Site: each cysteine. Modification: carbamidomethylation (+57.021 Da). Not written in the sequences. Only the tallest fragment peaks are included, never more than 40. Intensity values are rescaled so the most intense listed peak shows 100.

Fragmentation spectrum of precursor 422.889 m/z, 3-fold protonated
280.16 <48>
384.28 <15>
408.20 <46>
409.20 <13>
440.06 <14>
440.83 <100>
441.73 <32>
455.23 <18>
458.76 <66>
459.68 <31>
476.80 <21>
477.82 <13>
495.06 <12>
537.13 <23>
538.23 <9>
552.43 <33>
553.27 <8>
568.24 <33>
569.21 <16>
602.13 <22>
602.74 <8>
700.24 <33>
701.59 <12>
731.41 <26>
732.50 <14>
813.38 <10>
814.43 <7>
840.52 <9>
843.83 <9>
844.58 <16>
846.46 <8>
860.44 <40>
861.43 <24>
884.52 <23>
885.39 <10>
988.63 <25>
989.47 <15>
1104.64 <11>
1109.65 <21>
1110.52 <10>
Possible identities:
- M(ox)DKEYLAKPR (99%)
PTMs: oxidation on M1
Theoretical neutral mass: 1265.6438 Da
Intensity explained: 45%
Stretches of unproven order: K8-P9
Peak assignments: 384.28 is z3, 455.23 is z4, 568.24 is z5, 731.41 is z6, 860.44 is z7, 988.63 is z8, 495.06 is z8²⁺, 552.43 is z9²⁺, 280.16 is c2, 408.20 is c3, 537.13 is c4, 700.24 is c5, 813.38 is c6, 884.52 is c7, 1109.65 is c9

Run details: The digestion used trypsin. Instrument used: LTQ Orbitrap Velos. Fragmentation used: ETD. MS2 resolution: low (0.5 m/z tolerance).